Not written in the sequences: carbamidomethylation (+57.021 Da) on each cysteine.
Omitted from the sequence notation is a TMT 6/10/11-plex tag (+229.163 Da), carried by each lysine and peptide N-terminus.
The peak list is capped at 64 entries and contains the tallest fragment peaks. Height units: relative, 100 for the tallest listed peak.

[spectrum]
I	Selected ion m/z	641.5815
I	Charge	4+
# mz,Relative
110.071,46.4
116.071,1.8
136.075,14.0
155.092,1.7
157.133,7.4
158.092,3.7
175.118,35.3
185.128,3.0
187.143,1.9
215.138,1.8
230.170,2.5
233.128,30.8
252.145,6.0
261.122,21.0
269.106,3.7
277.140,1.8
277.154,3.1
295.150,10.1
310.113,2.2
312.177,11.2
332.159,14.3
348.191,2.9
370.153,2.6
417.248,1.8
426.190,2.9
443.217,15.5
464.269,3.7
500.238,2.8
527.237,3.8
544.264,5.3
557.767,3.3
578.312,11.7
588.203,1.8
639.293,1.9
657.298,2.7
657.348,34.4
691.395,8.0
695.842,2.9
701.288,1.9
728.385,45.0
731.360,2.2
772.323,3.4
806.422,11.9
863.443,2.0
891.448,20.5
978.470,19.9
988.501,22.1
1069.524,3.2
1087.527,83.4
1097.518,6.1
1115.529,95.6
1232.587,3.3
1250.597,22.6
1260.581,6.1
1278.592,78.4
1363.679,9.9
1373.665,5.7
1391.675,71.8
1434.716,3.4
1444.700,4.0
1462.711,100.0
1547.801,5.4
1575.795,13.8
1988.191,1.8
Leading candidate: SFNIDGDHYLAIPYAITMHR (99%)
Modifications: only the fixed ones; Calculated mass: 2562.2892 Da; Mass error: +3.0 ppm; Bond coverage: 18 of 19; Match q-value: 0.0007; Precursor neutral mass: 2562.297 Da
Matched peaks: 1462.711 [b11]; 1115.529 [b8]; 1087.527 [a8]; 1278.592 [b9]; 1391.675 [b10]; 110.071 [imm(H)]; 728.385 [y6]; 175.118 [y1]; 657.348 [y5]; 233.128 [internal-PY-CO]; 1250.597 [a9]; 988.501 [y8]; 261.122 [internal-PY]; 891.448 [y7]; 978.470 [b7]; 443.217 [y3]; 332.159 [internal-PYA]; 136.075 [imm(Y)]; 1575.795 [b12]; 806.422 [b5]; 578.312 [b3]; 312.177 [y2]; 295.150 [y2-NH3]; 1363.679 [a10]; 691.395 [b4]; 157.133 [internal-LA-CO]; 1097.518 [b8-H2O]; 1260.581 [b9-H2O]; 1373.665 [b10-H2O]; 1547.801 [a12]; 544.264 [y4]; 1444.700 [b11-H2O]; 527.237 [y4-NH3]; 464.269 [b2]; 269.106 [internal-MH]; 158.092 [y1-NH3]; 1434.716 [a11]; 277.154 [internal-YL]; 185.128 [internal-LA]; 426.190 [y3-NH3]; 348.191 [internal-YLA]; 370.153 [internal-TMH]; 230.170 [cleaved tag]; 310.113 [internal-GDH]; 863.443 [b6]; 187.143 [internal-IT-CO]; 215.138 [internal-IT]

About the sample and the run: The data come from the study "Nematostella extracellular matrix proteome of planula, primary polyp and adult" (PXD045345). Sample: Nematostella vectensis. The sample: material: decellularized mesoglea (extracellular matrix). Protease used: trypsin. MS instrument: Q Exactive.